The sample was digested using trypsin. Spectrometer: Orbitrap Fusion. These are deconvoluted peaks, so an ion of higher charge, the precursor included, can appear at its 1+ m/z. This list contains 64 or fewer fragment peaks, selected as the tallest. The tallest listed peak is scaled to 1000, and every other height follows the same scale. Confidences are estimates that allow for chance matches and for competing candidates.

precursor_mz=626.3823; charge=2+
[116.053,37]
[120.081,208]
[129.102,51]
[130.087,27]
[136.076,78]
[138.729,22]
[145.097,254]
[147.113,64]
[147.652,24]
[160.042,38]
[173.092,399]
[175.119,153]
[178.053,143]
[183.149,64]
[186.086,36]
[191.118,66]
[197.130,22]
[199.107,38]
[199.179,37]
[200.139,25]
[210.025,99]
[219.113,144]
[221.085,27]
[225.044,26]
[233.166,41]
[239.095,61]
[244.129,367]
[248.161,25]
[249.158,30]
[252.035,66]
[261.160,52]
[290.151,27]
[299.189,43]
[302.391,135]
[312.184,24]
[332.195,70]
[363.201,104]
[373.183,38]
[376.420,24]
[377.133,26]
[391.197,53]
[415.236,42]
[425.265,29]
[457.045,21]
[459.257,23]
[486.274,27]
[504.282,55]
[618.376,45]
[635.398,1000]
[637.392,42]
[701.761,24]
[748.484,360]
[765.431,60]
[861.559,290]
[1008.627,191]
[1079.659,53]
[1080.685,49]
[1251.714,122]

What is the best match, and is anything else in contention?
* TAAFLLPLLHR, probability 0.99

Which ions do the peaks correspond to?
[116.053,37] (?)
[120.081,208] (imm. F)
[129.102,51] (?)
[130.087,27] (?)
[136.076,78] (?)
[138.729,22] (?)
[145.097,254] (a2)
[147.113,64] (?)
[147.652,24] (?)
[160.042,38] (?)
[173.092,399] (b2)
[175.119,153] (y1)
[178.053,143] (?)
[183.149,64] (?)
[186.086,36] (?)
[191.118,66] (int. AF-CO)
[197.130,22] (?)
[199.107,38] (?)
[199.179,37] (?)
[200.139,25] (?)
[210.025,99] (?)
[219.113,144] (int. AF)
[221.085,27] (?)
[225.044,26] (?)
[233.166,41] (int. FL-CO)
[239.095,61] (?)
[244.129,367] (b3)
[248.161,25] (?)
[249.158,30] (?)
[252.035,66] (?)
[261.160,52] (int. FL)
[290.151,27] (int. AAF)
[299.189,43] (?)
[302.391,135] (?)
[312.184,24] (?)
[332.195,70] (int. AFL)
[363.201,104] (a4)
[373.183,38] (b4-H2O)
[376.420,24] (?)
[377.133,26] (?)
[391.197,53] (b4)
[415.236,42] (?)
[425.265,29] (y3)
[457.045,21] (?)
[459.257,23] (?)
[486.274,27] (b5-H2O)
[504.282,55] (b5)
[618.376,45] (y5-NH3)
[635.398,1000] (y5)
[637.392,42] (?)
[701.761,24] (?)
[748.484,360] (y6)
[765.431,60] (?)
[861.559,290] (y7)
[1008.627,191] (y8)
[1079.659,53] (?)
[1080.685,49] (?)
[1251.714,122] (?)

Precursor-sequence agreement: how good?
We calculate m/z 626.3822, so the error is +0.1 ppm.

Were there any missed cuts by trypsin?
Missed sites: 0.

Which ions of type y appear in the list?
y1, y3, y5, y6, y7 and y8.